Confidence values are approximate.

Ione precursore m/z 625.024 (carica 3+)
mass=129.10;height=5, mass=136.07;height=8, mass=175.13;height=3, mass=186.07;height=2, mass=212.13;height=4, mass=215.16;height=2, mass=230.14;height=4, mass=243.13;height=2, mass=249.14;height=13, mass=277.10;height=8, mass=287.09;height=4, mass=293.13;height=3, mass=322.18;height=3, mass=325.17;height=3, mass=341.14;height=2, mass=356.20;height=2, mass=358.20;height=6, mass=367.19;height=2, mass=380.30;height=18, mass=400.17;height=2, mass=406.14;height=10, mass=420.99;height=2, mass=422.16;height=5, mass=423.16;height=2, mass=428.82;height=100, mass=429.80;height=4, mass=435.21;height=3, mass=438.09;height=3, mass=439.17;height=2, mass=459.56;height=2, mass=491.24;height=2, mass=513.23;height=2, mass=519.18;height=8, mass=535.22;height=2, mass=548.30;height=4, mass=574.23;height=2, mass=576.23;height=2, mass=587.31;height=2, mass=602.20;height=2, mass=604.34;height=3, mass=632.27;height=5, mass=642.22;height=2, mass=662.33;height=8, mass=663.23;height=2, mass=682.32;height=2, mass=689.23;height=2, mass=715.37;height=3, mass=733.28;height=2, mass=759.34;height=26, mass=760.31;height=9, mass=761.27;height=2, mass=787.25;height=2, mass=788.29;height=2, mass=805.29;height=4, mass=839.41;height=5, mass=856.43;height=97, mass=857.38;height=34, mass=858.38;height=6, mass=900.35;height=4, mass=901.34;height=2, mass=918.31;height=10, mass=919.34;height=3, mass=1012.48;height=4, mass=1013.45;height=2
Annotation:
m/z 175.13: y1 +R
m/z 322.18: y2 +F
m/z 435.21: y3 +I
m/z 548.30: y4 +L
m/z 662.33: y5 +N
m/z 759.34: y6 +P
m/z 380.30: y6^2
m/z 856.43: y7 +P
m/z 428.82: y7^2
m/z 1012.48: y9 +GV
m/z 277.10: b2 +LY
m/z 406.14: b3 +E
m/z 519.18: b4 +L
m/z 632.27: b5 +L
m/z 733.28: b6 +T
m/z 918.31: b8 +QG
m/z 839.41: y7-NH3
m/z 715.37: b6-H2O
m/z 900.35: b8-H2O
m/z 249.14: a2
m/z 604.34: a5
m/z 136.07: immonium Y
m/z 760.31: y6+i
m/z 857.38: y7+i
m/z 919.34: b8+i
m/z 1013.45: y9+i
Leading candidate: LYELLTQGVPPNLIFR [99%]
Modified residues: none; Monoisotopic mass: 1872.0509 Da; Matched intensity: 80%; Backbone bonds with an ion: 14 of 15; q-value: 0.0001; Source protein: Replication factor C subunit 3 (RfC38, Q7KLW6); Species: Drosophila melanogaster; Observed mass: 1872.050 Da; Order not shown by the fragments: L1-Y2

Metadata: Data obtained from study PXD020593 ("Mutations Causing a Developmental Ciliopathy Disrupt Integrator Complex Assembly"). The study covers Drosophila melanogaster and Homo sapiens. Conditions of this sample: strain: S2. The proteins underwent trypsin digestion. Instrument: Orbitrap Fusion. MS2 resolution: low (0.5 m/z tolerance).